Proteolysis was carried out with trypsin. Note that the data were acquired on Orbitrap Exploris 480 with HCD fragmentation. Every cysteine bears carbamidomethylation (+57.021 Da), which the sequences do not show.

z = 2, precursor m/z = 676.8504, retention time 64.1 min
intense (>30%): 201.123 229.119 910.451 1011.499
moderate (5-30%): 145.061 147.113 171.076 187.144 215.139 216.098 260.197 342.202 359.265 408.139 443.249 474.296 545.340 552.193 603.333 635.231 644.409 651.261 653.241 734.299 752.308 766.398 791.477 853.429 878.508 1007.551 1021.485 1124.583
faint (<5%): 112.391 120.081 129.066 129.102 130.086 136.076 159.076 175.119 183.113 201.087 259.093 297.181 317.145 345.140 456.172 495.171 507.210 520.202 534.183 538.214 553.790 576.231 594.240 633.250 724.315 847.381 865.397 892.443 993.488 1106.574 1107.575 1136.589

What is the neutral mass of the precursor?
By the relation M = (m/z − 1.00728) × 2, M is 1351.686 Da.

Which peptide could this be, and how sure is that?
DLLTGSYEDVIK 99%

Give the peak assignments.
147.113 y1; 260.197 y2; 359.265 y3; 474.296 y4; 603.333 y5; 766.398 y6; 853.429 y7; 910.451 y8; 1011.499 y9; 1124.583 y10; 229.119 b2; 342.202 b3; 443.249 b4; 129.102 y1-H2O; 130.086 y1-NH3; 892.443 y8-H2O; 993.488 y9-H2O; 1106.574 y10-H2O; 553.790 y10-H2O^2; 201.123 a2; 145.061 internal-GS; 159.076 internal-TG; 187.144 internal-LT-CO; 215.139 internal-LT; 408.139 internal-YED; 495.171 internal-SYED; 507.210 internal-YEDV; 136.076 imm. Y; 1107.575 y10-H2O iso1